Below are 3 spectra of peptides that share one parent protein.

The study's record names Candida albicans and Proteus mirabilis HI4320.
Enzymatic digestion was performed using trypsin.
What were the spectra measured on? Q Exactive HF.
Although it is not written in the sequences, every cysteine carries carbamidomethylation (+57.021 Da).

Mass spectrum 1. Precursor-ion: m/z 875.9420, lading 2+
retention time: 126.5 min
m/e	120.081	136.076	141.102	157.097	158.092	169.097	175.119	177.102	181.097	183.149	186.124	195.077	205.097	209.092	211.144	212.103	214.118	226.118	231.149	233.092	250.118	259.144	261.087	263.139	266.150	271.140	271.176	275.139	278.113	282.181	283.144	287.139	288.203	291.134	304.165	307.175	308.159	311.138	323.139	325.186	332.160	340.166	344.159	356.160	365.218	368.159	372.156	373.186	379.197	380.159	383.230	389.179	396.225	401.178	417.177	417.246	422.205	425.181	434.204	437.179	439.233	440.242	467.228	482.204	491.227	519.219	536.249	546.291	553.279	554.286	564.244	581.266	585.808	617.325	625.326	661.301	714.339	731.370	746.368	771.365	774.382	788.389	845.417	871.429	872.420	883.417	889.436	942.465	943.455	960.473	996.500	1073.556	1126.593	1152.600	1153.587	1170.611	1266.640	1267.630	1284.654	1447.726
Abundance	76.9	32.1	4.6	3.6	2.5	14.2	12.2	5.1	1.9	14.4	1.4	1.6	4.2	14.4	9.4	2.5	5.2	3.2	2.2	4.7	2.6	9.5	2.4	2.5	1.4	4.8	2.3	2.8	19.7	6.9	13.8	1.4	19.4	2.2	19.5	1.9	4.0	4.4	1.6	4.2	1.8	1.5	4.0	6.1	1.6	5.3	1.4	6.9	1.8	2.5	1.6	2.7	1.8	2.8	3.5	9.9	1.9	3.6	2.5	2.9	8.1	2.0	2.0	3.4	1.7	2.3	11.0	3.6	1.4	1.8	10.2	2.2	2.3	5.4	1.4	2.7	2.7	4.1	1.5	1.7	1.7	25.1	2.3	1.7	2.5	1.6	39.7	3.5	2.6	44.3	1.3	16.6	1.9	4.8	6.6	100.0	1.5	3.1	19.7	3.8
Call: VGFYNPLATGNAEELR
Confidence: confident, 99%
Explained peaks: y_1 175.119 | y_2 288.203 | y_3 417.246 | y_4 546.291 | y_5 617.325 | y_6 731.370 | y_7 788.389 | y_8 889.436 | y_9 960.473 | y_10 1073.556 | y_11 1170.611 | y_11++ 585.808 | y_12 1284.654 | y_13 1447.726 | b_2 157.097 | b_3 304.165 | b_4 467.228 | b_5 581.266 | y_1-NH3 158.092 | y_2-NH3 271.176 | y_6-NH3 714.339 | y_7-NH3 771.365 | y_8-H2O 871.429 | y_9-H2O 942.465 | y_9-NH3 943.455 | y_11-H2O 1152.600 | y_11-NH3 1153.587 | y_12-H2O 1266.640 | y_12-NH3 1267.630 | b_5-NH3 564.244 | b_6-NH3 661.301 | b_7-NH3 774.382 | b_8-NH3 845.417 | a_4 439.233 | a_5 553.279 | GF-CO internal 177.102 | PL-CO internal 183.149 | GF internal 205.097 | PL internal 211.144 | NP internal 212.103 | YN-CO internal 250.118 | YN internal 278.113 | PLA internal 282.181 | FY-CO internal 283.144 | FY internal 311.138 | NPL internal 325.186 | ATGN internal 344.159 | GFY internal 368.159 | PLAT internal 383.230 | NPLA internal 396.225 | FYN internal 425.181 | GFYN internal 482.204 | imm. F 120.081 | imm. Y 136.076

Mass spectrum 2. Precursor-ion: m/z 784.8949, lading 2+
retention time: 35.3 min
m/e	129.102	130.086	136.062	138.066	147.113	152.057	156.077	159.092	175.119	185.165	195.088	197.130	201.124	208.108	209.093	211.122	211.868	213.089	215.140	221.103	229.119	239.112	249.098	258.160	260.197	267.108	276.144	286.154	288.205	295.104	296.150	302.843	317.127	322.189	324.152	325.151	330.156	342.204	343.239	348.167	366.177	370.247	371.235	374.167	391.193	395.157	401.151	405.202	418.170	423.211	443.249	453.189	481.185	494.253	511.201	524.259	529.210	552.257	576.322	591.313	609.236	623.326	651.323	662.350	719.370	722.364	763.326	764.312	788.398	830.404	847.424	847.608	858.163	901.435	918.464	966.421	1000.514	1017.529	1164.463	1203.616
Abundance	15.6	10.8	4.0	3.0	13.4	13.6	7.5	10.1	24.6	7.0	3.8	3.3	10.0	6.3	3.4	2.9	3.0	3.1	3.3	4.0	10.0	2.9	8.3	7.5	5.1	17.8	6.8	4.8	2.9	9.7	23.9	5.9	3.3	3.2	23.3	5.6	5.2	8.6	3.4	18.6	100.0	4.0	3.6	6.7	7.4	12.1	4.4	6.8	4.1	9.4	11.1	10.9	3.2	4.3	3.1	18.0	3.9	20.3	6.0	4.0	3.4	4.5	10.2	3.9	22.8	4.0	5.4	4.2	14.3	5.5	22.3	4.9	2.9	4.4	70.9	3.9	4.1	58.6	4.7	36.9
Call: VEHWVAQGATVSER
Confidence: confident, 99%
Explained peaks: y_1 175.119 | y_3 391.193 | y_5 591.313 | y_6 662.350 | y_7 719.370 | y_8 847.424 | y_9 918.464 | y_10 1017.529 | y_11 1203.616 | b_2 229.119 | b_3 366.177 | b_4 552.257 | b_5 651.323 | b_6 722.364 | y_2-H2O 286.154 | y_3-NH3 374.167 | y_8-NH3 830.404 | y_9-NH3 901.435 | y_10-NH3 1000.514 | b_3-H2O 348.167 | a_2 201.124 | a_4 524.259 | a_5 623.326 | EH-CO internal 239.112 | EH-H2O internal 249.098 | EH internal 267.108 | HWV internal 423.211 | EHW internal 453.189 | HWVA internal 494.253 | imm. W 159.092

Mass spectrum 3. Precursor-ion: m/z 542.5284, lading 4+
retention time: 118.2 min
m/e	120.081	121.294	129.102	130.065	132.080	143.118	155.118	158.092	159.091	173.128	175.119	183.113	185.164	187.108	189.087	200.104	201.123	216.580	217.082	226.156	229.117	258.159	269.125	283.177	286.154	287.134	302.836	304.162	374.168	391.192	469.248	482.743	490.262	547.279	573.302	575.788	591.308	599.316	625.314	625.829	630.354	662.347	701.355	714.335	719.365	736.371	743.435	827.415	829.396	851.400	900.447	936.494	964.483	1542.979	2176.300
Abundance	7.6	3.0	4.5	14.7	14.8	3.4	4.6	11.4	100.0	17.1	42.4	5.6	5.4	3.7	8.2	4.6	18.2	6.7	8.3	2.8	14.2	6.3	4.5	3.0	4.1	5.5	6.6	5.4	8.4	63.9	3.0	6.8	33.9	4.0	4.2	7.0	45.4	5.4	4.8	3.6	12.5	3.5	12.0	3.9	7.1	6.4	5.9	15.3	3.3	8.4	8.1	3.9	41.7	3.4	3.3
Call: LDVDRVEHWVAQGATVSER
Confidence: confident, 99%
Explained peaks: y_1 175.119 | y_2 304.162 | y_3 391.192 | y_4 490.262 | y_5 591.308 | y_6 662.347 | y_7 719.365 | b_2 229.117 | b_5 599.316 | b_7 827.415 | b_8 964.483 | b_8++ 482.743 | b_9++ 575.788 | b_10++ 625.314 | y_1-NH3 158.092 | y_2-H2O 286.154 | y_2-NH3 287.134 | y_3-NH3 374.168 | y_5-H2O 573.302 | y_7-H2O 701.355 | y_9-H2O 900.447 | a_2 201.123 | a_8 936.494 | VS internal 187.108 | SE-CO internal 189.087 | AQ internal 200.104 | SE internal 217.082 | imm. W 159.091

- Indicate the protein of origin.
  Small ribosomal subunit protein bS16 (rpsP, B4EUW4, Proteus mirabilis).

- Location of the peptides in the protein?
  VGFYNPLATGNAEELR (36-51), LDVDRVEHWVAQGATVSER (52-70), VEHWVAQGATVSER (57-70).

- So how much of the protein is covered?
  A total of 35 of 82 residues (43%).